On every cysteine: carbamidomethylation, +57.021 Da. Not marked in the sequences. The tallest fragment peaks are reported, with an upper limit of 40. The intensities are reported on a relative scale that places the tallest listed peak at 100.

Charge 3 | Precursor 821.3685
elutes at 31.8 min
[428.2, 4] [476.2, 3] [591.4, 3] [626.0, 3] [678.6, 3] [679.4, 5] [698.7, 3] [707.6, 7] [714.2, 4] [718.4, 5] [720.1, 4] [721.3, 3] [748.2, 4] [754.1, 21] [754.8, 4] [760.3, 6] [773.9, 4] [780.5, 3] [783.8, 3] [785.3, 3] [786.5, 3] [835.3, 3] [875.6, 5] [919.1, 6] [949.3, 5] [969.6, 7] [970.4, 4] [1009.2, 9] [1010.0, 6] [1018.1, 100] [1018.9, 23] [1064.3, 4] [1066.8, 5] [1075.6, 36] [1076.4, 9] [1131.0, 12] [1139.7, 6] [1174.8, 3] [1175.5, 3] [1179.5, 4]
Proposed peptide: LAQDPTSSNLKQDDNDEDEATR - 99%
Modifications: none; Chemical formula: C97H156N30O45; Monoisotopic mass: 2461.0841 Da; Precursor error: -0.2 ppm; Explained intensity: 61%; Backbone bonds with an ion: 13 of 21; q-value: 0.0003
Assignments:
1018.1: y18++
1075.6: y19++
754.1: y20-H2O+++
969.6: y17++
919.1: y16++
875.6: y15++
949.3: y8
718.4: y12++
1064.3: y9
720.1: y6
428.2: b4
1179.5: y10
476.2: y4
835.3: y7
591.4: y5

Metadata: Source species: Trypanosoma cruzi Dm28c. Conditions of this sample: strain: Dm28c; treatment: pull-down bait TcSub2. Proteins were digested with trypsin. The experiment used LTQ Orbitrap XL ETD as its mass spectrometer. Fragment tolerance: 0.5 m/z.